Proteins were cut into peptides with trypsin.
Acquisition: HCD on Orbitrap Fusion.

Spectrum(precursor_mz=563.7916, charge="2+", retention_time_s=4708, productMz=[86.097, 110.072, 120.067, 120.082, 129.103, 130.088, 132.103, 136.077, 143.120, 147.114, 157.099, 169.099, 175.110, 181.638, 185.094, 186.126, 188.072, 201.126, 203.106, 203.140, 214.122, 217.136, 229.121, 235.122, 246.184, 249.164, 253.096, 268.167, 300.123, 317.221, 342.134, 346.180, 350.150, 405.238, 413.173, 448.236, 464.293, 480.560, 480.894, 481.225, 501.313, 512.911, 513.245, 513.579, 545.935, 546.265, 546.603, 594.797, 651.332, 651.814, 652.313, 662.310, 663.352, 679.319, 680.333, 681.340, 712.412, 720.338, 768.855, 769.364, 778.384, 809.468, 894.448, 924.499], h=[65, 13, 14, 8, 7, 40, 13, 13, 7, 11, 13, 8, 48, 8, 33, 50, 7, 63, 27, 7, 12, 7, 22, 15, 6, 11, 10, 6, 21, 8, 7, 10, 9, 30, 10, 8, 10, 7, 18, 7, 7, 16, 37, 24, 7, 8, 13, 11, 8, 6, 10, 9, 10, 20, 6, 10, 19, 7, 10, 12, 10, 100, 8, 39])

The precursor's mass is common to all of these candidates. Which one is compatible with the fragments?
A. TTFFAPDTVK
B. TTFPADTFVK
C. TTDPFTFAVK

Answer: C
Per candidate, the matched b and y ions number 4 for A, 4 for B and 9 for C.

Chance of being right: 99%
Interpreted peaks: Imm-F at 120.08; y1-H2O at 129.10; y1-NH3 at 130.09; y1 at 147.11; a2 at 175.11; b2-H2O at 185.09; b2 at 203.11; y2 at 246.18; b3-H2O at 300.12; y3 at 317.22; internal PFT at 346.18; y7++ at 405.24; y4 at 464.29; y6 at 712.41; y7 at 809.47; y8 at 924.50